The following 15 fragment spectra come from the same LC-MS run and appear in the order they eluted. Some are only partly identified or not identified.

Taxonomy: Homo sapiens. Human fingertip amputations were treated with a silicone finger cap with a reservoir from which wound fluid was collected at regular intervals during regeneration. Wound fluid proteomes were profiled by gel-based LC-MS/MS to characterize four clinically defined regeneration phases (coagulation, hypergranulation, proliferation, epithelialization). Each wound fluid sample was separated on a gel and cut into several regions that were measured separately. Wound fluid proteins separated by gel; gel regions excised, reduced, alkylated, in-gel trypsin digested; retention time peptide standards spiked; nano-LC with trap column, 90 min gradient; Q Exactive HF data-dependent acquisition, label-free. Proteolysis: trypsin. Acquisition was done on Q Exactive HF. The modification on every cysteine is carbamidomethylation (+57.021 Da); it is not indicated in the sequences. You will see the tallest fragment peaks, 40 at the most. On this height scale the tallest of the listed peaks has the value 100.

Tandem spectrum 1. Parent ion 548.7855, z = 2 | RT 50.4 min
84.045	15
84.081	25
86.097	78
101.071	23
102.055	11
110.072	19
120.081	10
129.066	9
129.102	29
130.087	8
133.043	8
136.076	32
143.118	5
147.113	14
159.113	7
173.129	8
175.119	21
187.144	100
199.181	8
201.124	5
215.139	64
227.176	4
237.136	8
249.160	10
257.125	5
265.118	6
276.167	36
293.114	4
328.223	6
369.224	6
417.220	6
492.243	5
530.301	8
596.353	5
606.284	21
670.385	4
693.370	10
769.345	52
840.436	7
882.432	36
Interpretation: TLIYS[Formyl]TNTR, 55% or TLIYST[Formyl]NTR, 30% or TLIYSTNT[Formyl]R, 5%
Too few site-determining ions to place the modification firmly.
Fragment ions, taking the likeliest candidate: 187.144: a2, 86.097: immonium L/I, 215.139: b2, 769.345: y6, 882.432: y7, 276.167: y2, 136.076: immonium Y, 606.284: y5, 175.119: y1, 199.181: internal LI-CO, 328.223: b3, 227.176: internal LI

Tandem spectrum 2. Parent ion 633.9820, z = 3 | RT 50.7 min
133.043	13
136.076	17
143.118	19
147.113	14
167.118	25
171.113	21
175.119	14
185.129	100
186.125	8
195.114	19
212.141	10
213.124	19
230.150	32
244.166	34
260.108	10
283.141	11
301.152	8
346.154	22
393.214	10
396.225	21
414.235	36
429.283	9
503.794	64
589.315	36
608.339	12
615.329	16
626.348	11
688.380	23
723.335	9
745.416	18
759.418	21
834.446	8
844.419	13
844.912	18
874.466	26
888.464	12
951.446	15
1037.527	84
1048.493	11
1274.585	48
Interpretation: [Acetyl]-AVGDKLPECEAVCGKPK, 85% or none of these, 15%
Fragment ions: 185.129: a2, 1274.585: y11, 414.235: internal GDKL, 589.315: y5, 244.166: y2, 688.380: y6, 346.154: internal CGK, 171.113: internal AV, 759.418: y7, 213.124: b2, 143.118: internal AV-CO, 195.114: b2-H2O, 147.113: y1, 844.419: y15^2, 133.043: immonium C(cam), 888.464: y8, 608.339: b6-H2O, 626.348: b6, 1048.493: y9, 260.108: internal VC, 429.283: y4, 186.125: internal GK, 301.152: internal GDK, 834.446: b8-H2O

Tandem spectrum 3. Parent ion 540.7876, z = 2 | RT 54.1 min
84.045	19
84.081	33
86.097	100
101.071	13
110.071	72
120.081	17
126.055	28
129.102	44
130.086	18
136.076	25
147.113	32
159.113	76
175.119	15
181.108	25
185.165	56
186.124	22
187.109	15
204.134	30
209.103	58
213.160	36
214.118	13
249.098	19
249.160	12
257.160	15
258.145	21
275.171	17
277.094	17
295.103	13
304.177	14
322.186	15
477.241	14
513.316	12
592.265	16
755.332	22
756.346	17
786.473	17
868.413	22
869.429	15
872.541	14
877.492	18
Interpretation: [Acetyl]-DHAVDLIQK, 35% or none of these, 65%
Fragment ions: 86.097: immonium L/I, 110.071: immonium H, 129.102: y1-H2O, 84.081: immonium K-NH3, 147.113: y1, 258.145: y2-NH3, 84.045: immonium Q-NH3, 130.086: y1-NH3, 275.171: y2, 277.094: b2-H2O, 786.473: y7, 257.160: y2-H2O, 101.071: immonium Q, 295.103: b2

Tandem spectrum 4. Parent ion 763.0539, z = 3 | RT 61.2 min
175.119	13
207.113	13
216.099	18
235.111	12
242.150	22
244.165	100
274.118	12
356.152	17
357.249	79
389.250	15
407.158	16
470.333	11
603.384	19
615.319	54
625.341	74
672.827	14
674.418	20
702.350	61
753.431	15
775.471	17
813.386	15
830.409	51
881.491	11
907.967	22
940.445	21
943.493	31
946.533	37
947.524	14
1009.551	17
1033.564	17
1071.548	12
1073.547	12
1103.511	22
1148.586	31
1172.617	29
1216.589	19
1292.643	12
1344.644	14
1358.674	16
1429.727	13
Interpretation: PHSRPYMAYLQIQSPAGQSR, 90%
Fragment ions: 702.350: y7, 615.319: y6, 830.409: y8, 943.493: y9, 1103.511: b9, 940.445: b8, 1216.589: b10, 813.386: y8-NH3, 672.827: b11^2, 1344.644: b11, 175.119: y1, 1071.548: y10

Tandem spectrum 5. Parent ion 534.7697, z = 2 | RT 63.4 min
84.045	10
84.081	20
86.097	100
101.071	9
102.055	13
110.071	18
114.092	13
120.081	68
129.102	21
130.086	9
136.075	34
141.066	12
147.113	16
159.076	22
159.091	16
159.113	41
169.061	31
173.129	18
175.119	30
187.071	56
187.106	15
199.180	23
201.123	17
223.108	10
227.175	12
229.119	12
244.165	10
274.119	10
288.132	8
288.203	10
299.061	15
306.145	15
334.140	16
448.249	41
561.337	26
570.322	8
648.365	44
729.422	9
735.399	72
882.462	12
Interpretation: [Acetyl]-SGFSSISVSR, 85% or none of these, 15%
Fragment ions: 86.097: immonium L/I, 735.399: y7, 120.081: immonium F, 187.071: b2, 648.365: y6, 159.113: internal SV-CO, 448.249: y4, 169.061: b2-H2O, 175.119: y1, 561.337: y5, 159.076: a2, 173.129: internal SI-CO, 201.123: internal SI, 334.140: b3, 306.145: a3, 187.106: internal SV, 102.055: a1, 882.462: y8

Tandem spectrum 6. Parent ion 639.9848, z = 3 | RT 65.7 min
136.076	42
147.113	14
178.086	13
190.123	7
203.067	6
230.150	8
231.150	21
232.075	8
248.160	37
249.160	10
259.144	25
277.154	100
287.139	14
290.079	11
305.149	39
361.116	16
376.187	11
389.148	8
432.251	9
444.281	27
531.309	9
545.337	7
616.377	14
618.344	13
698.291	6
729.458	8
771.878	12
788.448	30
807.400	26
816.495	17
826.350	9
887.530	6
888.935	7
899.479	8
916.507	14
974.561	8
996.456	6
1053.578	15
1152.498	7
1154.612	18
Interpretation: [Acetyl]-VYACEVTHQGLSSPVTK, 85% or none of these, 15%
Fragment ions: 277.154: a2, 136.076: immonium Y, 305.149: b2, 248.160: y2, 788.448: y8, 444.281: y4, 807.400: y15^2, 1154.612: y11, 361.116: internal ACE, 1053.578: y10, 287.139: b2-H2O, 916.507: y9, 147.113: y1, 618.344: y6, 771.878: y14^2, 376.187: b3, 290.079: internal CE, 531.309: y5, 232.075: internal AC, 899.479: y9-NH3, 230.150: y2-H2O, 389.148: internal CEV, 888.935: y16^2

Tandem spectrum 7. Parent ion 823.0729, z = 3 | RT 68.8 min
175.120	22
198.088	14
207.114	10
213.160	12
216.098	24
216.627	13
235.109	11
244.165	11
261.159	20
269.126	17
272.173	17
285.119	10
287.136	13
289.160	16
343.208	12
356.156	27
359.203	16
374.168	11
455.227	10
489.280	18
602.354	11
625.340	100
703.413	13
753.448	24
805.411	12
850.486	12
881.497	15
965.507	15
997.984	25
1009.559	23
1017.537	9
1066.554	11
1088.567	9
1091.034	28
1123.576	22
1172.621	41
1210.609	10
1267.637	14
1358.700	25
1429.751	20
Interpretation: ASQSVSSS[Formyl]YLAWYQQKPGQAPR, 30% or ASQSVS[Formyl]SSYLAWYQQKPGQAPR, 30% or ASQSVSS[Formyl]SYLAWYQQKPGQAPR, 30%
Too few site-determining ions to place the modification firmly.
Fragment ions, taking the likeliest candidate: 625.340: y6, 1172.621: y10, 1091.034: y19^2, 356.156: b4-H2O, 1358.700: y11, 997.984: y17^2, 216.098: internal SQ, 1009.559: y9, 175.120: y1, 1429.751: y12, 272.173: y2, 269.126: b3-H2O, 881.497: y8, 198.088: internal SQ-H2O, 287.136: b3, 343.208: y3, 374.168: b4, 455.227: b5-H2O

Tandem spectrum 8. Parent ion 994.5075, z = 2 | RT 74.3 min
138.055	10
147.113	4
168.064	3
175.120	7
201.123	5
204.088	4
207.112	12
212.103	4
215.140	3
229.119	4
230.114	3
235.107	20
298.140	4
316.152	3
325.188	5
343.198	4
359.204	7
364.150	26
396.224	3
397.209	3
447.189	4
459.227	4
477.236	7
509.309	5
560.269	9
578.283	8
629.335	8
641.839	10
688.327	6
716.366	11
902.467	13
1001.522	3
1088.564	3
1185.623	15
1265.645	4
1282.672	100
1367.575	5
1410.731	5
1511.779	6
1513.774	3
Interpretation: EAYLTQLM[Oxidation]IIKNS[Formyl]TYR, 20% or EAYLTQLM[Oxidation]IIKNST[Formyl]YR, 10% or none of these, 70%
Too few site-determining ions to place the modification firmly.
Fragment ions, taking the likeliest candidate: 1282.672: y10, 364.150: b3, 235.107: internal AY, 207.112: internal AY-CO, 641.839: y10^2, 560.269: b5-H2O, 578.283: b5, 477.236: b4, 175.120: y1, 688.327: b6-H2O, 1511.779: y12, 325.188: internal LTQ-H2O, 1410.731: y11, 343.198: internal LTQ, 1265.645: y10-NH3, 212.103: internal TQ-H2O, 459.227: b4-H2O, 215.140: internal LT, 230.114: internal TQ

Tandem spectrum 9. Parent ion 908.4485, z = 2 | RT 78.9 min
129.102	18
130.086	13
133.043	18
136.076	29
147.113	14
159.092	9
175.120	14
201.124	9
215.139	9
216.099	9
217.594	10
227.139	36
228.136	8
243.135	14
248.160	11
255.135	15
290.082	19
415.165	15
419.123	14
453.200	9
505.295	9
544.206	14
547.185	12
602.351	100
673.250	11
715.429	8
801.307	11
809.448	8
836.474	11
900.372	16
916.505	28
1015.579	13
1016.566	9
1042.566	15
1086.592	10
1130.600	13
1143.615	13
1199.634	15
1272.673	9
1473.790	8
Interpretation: [Delta:H(2)C(2)]-DICEEQVNSLPGSITK, 90%
Fragment ions: 602.351: y6, 227.139: a2, 916.505: y9, 290.082: internal CE, 129.102: y1-H2O, 133.043: immonium C(cam), 900.372: b7, 415.165: b3, 255.135: b2, 419.123: internal CEE, 544.206: b4, 147.113: y1, 130.086: y1-NH3, 1015.579: y10, 1143.615: y11, 673.250: b5, 801.307: b6, 248.160: y2, 201.124: internal SL, 215.139: internal IT, 505.295: y5, 1272.673: y12, 715.429: y7

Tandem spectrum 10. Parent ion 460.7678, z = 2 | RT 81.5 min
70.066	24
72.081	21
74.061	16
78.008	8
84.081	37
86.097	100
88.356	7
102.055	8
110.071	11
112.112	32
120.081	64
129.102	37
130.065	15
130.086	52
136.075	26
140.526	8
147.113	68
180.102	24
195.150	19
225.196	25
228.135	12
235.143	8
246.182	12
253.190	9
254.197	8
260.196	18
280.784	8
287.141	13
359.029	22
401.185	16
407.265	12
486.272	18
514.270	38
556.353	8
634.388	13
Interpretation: [Delta:H(2)C(2)]-LM[Oxidation]NIFLK, 90%
Fragment ions: 86.097: immonium L/I, 147.113: y1, 120.081: immonium F, 130.086: y1-NH3, 514.270: b4, 129.102: y1-H2O, 84.081: immonium K-NH3, 112.112: a1, 486.272: a4, 260.196: y2, 401.185: b3, 634.388: y5, 287.141: b2, 407.265: y3, 228.135: internal NI

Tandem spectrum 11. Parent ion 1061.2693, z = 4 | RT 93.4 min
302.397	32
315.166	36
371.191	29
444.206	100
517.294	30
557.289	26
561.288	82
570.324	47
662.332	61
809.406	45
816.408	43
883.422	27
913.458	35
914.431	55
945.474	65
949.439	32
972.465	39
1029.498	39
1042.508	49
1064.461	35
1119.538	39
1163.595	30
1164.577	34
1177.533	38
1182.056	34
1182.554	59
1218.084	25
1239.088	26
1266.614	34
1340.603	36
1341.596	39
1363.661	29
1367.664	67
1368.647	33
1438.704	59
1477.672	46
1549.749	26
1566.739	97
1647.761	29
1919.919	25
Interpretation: LKHLIVTPSGCGEQN[Deamidated]M[Oxidation]IGMTPTVIAVHYLDETEQWEK, 45% or LKHLIVTPSGCGEQ[Deamidated]NM[Oxidation]IGMTPTVIAVHYLDETEQWEK, 10% or none of these, 45%
Fragment ions, taking the likeliest candidate: 1042.508: b19^2, 1477.672: y11, 809.406: b15-H2O^2, 1341.596: y10+i, 972.465: y16-NH3^2, 1029.498: y17^2, 1177.533: y9, 1340.603: y10, 1064.461: y8, 949.439: y7, 1647.761: y13, 883.422: b16-NH3^2

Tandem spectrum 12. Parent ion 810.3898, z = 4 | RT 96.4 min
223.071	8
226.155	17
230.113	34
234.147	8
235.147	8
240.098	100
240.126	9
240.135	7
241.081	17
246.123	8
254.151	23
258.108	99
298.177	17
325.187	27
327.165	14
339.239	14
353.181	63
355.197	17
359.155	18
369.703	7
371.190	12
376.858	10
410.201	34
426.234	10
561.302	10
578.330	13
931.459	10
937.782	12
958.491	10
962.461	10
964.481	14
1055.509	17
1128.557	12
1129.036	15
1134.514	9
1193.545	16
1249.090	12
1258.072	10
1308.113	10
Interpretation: EQLGPVTQEFWDN[Deamidated]LEKETEGLRQEM[Oxidation]SK, 65% or EQLGPVTQEFWDNLEKETEGLRQ[Deamidated]EM[Oxidation]SK, 10% or none of these, 25%
Too few site-determining ions to place the modification firmly.
Fragment ions, taking the likeliest candidate: 240.098: b2-H2O, 258.108: b2, 353.181: b3-H2O, 230.113: a2, 410.201: b4-H2O, 254.151: internal GPV, 355.197: internal GPVT, 1055.509: y17^2, 241.081: b2-NH3, 298.177: internal PVT, 1193.545: y19^2, 1129.036: y18^2, 964.481: y8, 1249.090: y20-NH3^2, 371.190: b3, 937.782: y23^3, 962.461: y16^2, 1308.113: y21^2, 234.147: y2

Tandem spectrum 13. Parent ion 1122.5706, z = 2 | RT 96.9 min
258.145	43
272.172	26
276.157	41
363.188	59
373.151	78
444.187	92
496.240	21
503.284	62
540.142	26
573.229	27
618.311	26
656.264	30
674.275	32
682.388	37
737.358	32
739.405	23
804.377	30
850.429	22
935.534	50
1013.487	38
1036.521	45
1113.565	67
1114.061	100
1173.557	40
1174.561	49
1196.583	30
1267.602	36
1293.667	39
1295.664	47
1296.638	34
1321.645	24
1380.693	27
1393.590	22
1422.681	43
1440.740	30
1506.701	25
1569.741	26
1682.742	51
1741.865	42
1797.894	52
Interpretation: none found

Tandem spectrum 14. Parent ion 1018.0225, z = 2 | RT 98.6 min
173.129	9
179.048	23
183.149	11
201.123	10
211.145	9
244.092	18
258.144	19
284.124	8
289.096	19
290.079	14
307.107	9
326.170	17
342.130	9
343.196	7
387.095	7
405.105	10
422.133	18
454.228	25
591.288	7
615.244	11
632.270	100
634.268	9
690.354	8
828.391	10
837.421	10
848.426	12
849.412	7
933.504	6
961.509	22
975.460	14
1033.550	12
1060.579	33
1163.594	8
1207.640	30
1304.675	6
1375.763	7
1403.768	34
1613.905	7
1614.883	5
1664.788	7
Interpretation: SLGLPENHIVFPVPIDQC, 99%
Fragment ions: 632.270: y5, 1403.768: b13, 1060.579: b10, 1207.640: b11, 454.228: internal LPEN, 179.048: y1, 961.509: b9, 289.096: y2-H2O, 258.144: b3, 244.092: internal EN, 422.133: y3, 326.170: internal PID, 975.460: y8, 290.079: y2-NH3, 848.426: b8, 183.149: internal LP-CO, 615.244: y5-NH3, 828.391: y7, 201.123: b2, 405.105: y3-NH3, 307.107: y2, 173.129: a2, 211.145: internal LP, 690.354: internal PENHIV, 1375.763: a13, 1613.905: b15, 591.288: internal PENHI

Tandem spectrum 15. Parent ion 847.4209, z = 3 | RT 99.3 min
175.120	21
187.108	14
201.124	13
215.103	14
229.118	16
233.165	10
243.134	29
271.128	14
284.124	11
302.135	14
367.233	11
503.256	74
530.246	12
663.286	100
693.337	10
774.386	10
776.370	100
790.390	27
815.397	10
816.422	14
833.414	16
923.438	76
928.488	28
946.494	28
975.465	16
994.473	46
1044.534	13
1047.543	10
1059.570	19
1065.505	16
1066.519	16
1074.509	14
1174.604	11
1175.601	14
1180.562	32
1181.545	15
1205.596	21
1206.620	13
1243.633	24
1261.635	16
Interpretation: [Acetyl]-EVGTPHGIILDSVDAAFICPGSSR, 35% or none of these, 65%
Fragment ions: 776.370: y7, 663.286: y6, 923.438: y8, 503.256: y5, 994.473: y9, 243.134: a2, 946.494: b9, 928.488: b9-H2O, 1243.633: b12-H2O, 175.120: y1, 1059.570: b10, 1261.635: b12, 1065.505: y10, 833.414: b8, 229.118: internal LD, 271.128: b2, 215.103: internal VD, 1175.601: b11+i, 302.135: internal DSV, 187.108: internal SV, 201.124: internal LD-CO, 1174.604: b11, 284.124: internal DSV-H2O, 815.397: b8-H2O